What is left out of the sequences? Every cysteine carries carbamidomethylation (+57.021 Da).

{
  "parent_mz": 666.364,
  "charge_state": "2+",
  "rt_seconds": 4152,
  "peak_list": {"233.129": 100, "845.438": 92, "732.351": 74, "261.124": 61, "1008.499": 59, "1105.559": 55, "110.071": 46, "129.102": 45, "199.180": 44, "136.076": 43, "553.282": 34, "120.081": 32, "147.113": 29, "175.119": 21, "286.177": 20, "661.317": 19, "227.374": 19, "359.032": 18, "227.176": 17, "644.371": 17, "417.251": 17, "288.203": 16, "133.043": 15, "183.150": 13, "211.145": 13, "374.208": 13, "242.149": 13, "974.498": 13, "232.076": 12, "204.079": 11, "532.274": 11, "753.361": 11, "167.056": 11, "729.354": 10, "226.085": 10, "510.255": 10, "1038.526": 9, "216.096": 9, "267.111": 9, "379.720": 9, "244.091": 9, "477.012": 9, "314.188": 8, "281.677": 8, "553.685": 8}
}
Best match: LLPYLAEDELR [99%]
Mods: none
Chemical formula: C61H98N14O19
Intensity explained: 63%
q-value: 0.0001
Protein: Platelet glycoprotein Ib beta chain (GP1BB, P13224)
Protein's organism: Homo sapiens
Neutral mass: 1330.713 Da
Order not fixed by the main ion series: none
Fragment assignments:
233.129  int. PY-CO
845.438  y7
732.351  y6
261.124  int. PY
1008.499  y8
1105.559  y9
199.180  a2
136.076  Y immonium
553.282  y9(2+)
175.119  y1
661.317  y5
227.176  b2
417.251  y3
288.203  y2
183.150  int. LP-CO
211.145  int. LP
374.208  int. LPY
532.274  y4

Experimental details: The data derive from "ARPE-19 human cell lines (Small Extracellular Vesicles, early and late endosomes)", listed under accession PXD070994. Sample from Homo sapiens. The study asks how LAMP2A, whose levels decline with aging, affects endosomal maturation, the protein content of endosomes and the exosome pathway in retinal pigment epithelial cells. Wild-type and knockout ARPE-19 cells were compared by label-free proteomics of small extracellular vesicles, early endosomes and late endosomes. Sample conditions: strain: ARPE-19; material: small extracellular vesicles. Digest: trypsin. The instrument used was Q Exactive HF.